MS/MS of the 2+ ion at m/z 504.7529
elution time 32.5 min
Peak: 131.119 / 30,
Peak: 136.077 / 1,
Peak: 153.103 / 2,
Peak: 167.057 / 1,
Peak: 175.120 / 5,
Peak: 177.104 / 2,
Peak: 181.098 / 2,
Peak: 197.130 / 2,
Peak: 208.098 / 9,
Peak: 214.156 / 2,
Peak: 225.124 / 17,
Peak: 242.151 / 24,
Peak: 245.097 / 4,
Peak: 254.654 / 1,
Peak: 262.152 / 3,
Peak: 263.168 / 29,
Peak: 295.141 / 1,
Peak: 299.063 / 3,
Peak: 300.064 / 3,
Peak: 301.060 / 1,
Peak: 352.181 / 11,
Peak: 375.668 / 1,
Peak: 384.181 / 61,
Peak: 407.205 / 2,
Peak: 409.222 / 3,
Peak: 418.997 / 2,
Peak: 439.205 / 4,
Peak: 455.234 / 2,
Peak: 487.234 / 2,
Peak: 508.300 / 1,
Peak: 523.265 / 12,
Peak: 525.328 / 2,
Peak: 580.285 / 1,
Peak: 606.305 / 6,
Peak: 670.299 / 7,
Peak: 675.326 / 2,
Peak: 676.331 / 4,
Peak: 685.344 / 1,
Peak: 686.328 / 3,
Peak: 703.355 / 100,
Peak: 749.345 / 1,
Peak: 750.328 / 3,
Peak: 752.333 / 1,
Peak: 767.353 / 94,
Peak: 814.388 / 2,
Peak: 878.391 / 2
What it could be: {"LQPM[Oxidation]NFSR": "99%"}
Chemical formula: C43H69N13O13S; Calculated monoisotopic mass: 1007.4859 Da; Share of listed intensity explained: 76%; Bonds covered: 6 of 7; From protein: Putative serine protease 45 (PRSS45P, Q7RTY3); Species: Homo sapiens; Precursor neutral mass: 1007.491 Da; Order not fixed by the main ion series: L1-Q2
Peak labels: 175.120 y1, 262.152 y2, 409.222 y3, 523.265 y4, 670.299 y5, 767.353 y6, 384.181 y6++, 242.151 b2, 606.305 y5-CH4SO, 703.355 y6-CH4SO, 749.345 y6-H2O, 750.328 y6-NH3, 352.181 y6-CH4SO++, 375.668 y6-NH3++, 878.391 y7-NH3, 439.205 y7-H2O++, 225.124 b2-NH3, 214.156 a2, 245.097 internal PM[Oxidation]

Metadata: This one is from Homo sapiens. The proteins had been digested by trypsin. Precursor fragmentation: HCD.